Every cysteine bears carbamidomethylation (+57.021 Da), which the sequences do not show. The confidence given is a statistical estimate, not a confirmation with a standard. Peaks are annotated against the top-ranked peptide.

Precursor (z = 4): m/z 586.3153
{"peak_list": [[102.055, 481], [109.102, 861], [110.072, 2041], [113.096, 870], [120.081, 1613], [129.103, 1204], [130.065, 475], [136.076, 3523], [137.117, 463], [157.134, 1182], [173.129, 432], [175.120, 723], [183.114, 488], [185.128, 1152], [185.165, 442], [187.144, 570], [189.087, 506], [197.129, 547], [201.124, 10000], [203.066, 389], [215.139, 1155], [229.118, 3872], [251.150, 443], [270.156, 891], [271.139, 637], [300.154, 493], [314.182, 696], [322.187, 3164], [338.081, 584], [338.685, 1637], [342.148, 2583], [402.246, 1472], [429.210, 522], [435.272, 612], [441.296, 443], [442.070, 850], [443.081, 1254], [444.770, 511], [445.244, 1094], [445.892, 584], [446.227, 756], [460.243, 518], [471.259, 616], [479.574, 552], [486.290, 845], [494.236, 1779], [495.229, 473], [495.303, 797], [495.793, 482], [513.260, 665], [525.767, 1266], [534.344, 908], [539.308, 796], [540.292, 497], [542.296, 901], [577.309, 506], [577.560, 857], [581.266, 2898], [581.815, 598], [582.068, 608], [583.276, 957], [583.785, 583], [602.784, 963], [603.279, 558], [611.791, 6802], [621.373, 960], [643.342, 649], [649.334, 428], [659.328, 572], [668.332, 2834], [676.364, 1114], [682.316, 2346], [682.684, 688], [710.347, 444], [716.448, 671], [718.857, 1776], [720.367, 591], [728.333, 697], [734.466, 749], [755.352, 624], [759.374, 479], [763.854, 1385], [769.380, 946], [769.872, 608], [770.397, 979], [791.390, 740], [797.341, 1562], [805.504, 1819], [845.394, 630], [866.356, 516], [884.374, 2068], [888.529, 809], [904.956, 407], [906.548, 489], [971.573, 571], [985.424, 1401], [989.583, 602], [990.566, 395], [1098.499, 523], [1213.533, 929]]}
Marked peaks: 175.120 is y1+ | 402.246 is y4+ | 539.308 is y5+ | 270.156 is y5++ | 676.364 is y6+ | 338.685 is y6++ | 791.390 is y7+ | 460.243 is y8++ | 525.767 is y9++ | 583.276 is y10++ | 611.791 is y11++ | 668.332 is y12++ | 445.892 is y12+++ | 718.857 is y13++ | 479.574 is y13+++ | 769.380 is y14++ | 513.260 is y14+++ | 904.956 is y17++ | 185.128 is b2+ | 435.272 is b4+ | 534.344 is b5+ | 621.373 is b6+ | 734.466 is b7+ | 805.504 is b8+ | 906.548 is b9+ | 602.784 is y11-H2O++ | 603.279 is y11-NH3++ | 710.347 is y13-NH3++ | 716.448 is b7-H2O+ | 888.529 is b9-H2O+ | 444.770 is b9-H2O++ | 989.583 is b10-H2O+ | 157.134 is a2+ | 581.815 is parent-H2O++++ | 110.072 is Imm-H | 446.227 is y12+++ isotope | 582.068 is parent-H2O++++ isotope
Ranking:
1. AIIHVSLATTLGDMKDHHGAVR | 99%
Modified residues: none
Formula: C101H168N32O30S
Calculated mass: 2341.2325 Da
Cleavages seen: 17 of 21
From protein: Tonsoku-like protein (TONSL, Q96HA7)
Residues: 352-373
Neutral mass: 2341.232 Da

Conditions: The sample was obtained from Homo sapiens. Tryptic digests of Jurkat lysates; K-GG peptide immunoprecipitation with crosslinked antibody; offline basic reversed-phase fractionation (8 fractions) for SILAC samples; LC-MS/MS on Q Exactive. Experimental condition: strain: Jurkat; extract: K-GG peptide immunoprecipitation; method: SILAC triple labelling (light/medium/heavy), basic reversed-phase fractionation; fraction: basic reversed-phase fraction 3. Digestion protease: trypsin. Fragmentation by HCD.